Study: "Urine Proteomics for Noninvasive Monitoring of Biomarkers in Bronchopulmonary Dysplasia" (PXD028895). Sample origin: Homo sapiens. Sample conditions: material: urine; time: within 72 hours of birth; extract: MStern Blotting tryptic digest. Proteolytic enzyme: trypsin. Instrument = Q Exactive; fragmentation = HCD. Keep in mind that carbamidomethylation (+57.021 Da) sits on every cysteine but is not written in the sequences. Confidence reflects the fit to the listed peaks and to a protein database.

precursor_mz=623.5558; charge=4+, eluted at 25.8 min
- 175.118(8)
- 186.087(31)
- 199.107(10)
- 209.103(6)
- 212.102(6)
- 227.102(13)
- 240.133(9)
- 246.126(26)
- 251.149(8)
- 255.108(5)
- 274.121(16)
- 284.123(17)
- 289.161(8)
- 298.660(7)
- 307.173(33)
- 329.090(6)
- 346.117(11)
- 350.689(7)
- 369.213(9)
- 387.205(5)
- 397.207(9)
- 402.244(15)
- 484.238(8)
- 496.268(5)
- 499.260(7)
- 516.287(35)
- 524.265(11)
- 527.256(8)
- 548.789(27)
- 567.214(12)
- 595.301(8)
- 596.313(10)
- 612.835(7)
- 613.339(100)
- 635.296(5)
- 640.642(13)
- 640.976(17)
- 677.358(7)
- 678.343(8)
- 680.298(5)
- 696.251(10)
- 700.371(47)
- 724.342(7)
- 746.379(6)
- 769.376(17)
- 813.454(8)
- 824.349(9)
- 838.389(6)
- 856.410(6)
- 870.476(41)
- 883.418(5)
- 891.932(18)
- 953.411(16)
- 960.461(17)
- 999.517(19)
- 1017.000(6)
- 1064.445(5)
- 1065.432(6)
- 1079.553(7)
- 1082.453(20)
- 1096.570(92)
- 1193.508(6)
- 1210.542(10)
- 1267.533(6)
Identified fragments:
ion	m/z
y1	175.118
y2	289.161
y3	402.244
y4	516.287
y5	613.339
y5++	307.173
y6	700.371
y6++	350.689
y7	813.454
y8	870.476
y9	999.517
y10	1096.570
y10++	548.789
y11++	612.835
y12++	677.358
y15++	856.410
y16++	891.932
y17++	960.461
y17+++	640.642
y18++	1017.000
y18+++	678.343
y20+++	769.376
b2	186.087
b3	346.117
b11	1267.533
y4-NH3	499.260
y5-NH3	596.313
y5-NH3++	298.660
y10-NH3	1079.553
y16-NH3++	883.418
b3-NH3	329.090
int(PE-CO)	199.107
int(HA)	209.103
int(PN)	212.102
int(PE)	227.102
int(CI-CO)	246.126
int(IH)	251.149
int(CI)	274.121
int(PEG)	284.123
int(CII)	387.205
int(PEGL)	397.207
int(EKPE)	484.238
int(CIIH)	524.265
y17+++ 13C	640.976
Match: GQCIIHAENDEKPEGLSPNLNR - confident
Formula: C103H167N33O37S
Error: +0.8 ppm
Matched intensity: 82%
From protein: Alpha-fetoprotein (AFP, P02771)
Location: 311-332
Organism: Homo sapiens
Observed mass: 2490.194 Da
Order taken from the database: G1-Q2, E8-D10